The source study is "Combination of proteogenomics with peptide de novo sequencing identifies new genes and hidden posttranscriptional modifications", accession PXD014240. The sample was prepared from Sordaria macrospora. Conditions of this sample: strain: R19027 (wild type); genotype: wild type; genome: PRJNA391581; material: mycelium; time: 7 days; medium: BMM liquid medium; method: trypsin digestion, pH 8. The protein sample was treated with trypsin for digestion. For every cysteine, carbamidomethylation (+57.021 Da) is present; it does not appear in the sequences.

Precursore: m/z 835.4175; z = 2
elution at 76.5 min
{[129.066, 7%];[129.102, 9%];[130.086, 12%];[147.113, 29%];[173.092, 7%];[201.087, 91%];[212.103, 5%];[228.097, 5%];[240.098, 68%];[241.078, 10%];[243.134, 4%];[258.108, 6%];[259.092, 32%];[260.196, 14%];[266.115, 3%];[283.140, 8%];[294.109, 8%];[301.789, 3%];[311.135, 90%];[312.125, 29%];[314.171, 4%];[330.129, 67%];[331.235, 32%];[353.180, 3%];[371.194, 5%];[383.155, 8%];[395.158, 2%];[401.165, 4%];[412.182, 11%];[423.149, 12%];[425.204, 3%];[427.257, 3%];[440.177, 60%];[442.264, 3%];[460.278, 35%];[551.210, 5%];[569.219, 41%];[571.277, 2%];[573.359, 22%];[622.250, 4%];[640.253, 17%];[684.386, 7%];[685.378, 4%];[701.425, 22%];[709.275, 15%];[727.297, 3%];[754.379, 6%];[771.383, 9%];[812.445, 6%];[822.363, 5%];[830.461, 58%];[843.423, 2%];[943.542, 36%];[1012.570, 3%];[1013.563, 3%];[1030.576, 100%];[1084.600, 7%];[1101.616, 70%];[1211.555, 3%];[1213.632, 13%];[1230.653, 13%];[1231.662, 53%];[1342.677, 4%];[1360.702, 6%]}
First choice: [-17.0265]-QQAEEASLEQLEALK
Estimated confidence: 0.99
Elemental formula: C71H116N18O28; Theoretical neutral mass: 1668.8206 Da; Precursor mass error: -0.1 ppm; Matched intensity: 88%; Cleavages seen: 13 of 14; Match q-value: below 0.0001; Protein match: Uncharacterized protein (SMACR_03465, A0A8S8ZXP4); Location: 869-883; Species: Sordaria macrospora
Peak identities: y1 = 147.113, y2 = 260.196, y3 = 331.235, y4 = 460.278, y5 = 573.359, y6 = 701.425, y7 = 830.461, y8 = 943.542, y9 = 1030.576, y10 = 1101.616, y11 = 1230.653, b2 = 240.098, b3 = 311.135, b4 = 440.177, b5 = 569.219, b6 = 640.253, b7 = 727.297, y1-H2O = 129.102, y1-NH3 = 130.086, y4-H2O = 442.264, y6-NH3 = 684.386, y7-H2O = 812.445, y9-H2O = 1012.570, y10-NH3 = 1084.600, y11-NH3 = 1213.632, y12-NH3 = 1342.677, y14-NH3++ = 771.383, b3-NH3 = 294.109, b4-NH3 = 423.149, b5-H2O = 551.210, b6-H2O = 622.250, b7-H2O = 709.275, b8-H2O = 822.363, a2 = 212.103, a3 = 283.140, a4 = 412.182, int. AE-CO = 173.092, int. AE = 201.087, int. LE = 243.134, int. EQ = 258.108, int. EE = 259.092, int. LEA = 314.171, int. AEE = 330.129, int. LEQ-H2O = 353.180, int. LEQ = 371.194, int. AEEA = 401.165, int. LEAL = 427.257